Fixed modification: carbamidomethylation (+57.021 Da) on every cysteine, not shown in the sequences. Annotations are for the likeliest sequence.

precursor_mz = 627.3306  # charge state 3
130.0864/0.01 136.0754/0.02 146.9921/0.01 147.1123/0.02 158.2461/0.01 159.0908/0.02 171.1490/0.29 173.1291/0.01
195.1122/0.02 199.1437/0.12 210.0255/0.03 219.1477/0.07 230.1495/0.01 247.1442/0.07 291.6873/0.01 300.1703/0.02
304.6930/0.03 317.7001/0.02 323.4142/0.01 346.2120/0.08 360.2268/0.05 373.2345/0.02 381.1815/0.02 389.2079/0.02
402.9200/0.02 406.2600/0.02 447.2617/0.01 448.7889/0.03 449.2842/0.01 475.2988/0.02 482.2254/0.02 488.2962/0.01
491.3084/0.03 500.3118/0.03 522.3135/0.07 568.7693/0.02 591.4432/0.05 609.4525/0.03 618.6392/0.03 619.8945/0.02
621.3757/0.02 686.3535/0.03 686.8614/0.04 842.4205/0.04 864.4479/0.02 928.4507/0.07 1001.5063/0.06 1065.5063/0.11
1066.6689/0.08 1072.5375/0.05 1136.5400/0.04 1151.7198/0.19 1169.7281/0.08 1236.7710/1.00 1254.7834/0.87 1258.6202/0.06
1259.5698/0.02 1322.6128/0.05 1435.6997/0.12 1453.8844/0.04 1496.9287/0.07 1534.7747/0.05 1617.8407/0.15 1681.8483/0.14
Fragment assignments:
171.1490: a2
1617.8407: y14-64
1681.8483: y14
199.1437: b2
1435.6997: y12
1065.5063: y9
346.2120: b3
928.4507: y8
1001.5063: y9-64
1258.6202: y11-64
360.2268: internal-FVL
1322.6128: y11
1534.7747: y13
1072.5375: y10-64
1136.5400: y10
381.1815: y3
864.4479: y8-64
147.1123: y1
482.2254: y4
568.7693: y10^2
159.0908: immonium W
130.0864: y1-17
230.1495: y2-64
Proposed peptide: VVFVLWAHGFELTSM[Oxidation]K
Match probability: 0.99
Runners-up: none in contention
Modifications: oxidation on M15; Molecular formula: C90H134N20O22S; Theoretical neutral mass: 1878.9702 Da; Mass error: -0.1 ppm; Cleavages seen: 10 of 15; Residues the ladder does not order: G9-L12, S14-M15

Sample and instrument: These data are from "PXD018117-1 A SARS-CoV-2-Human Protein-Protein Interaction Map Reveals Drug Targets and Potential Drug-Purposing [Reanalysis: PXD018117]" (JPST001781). Proteolysis: trypsin. The instrument was Q Exactive Plus.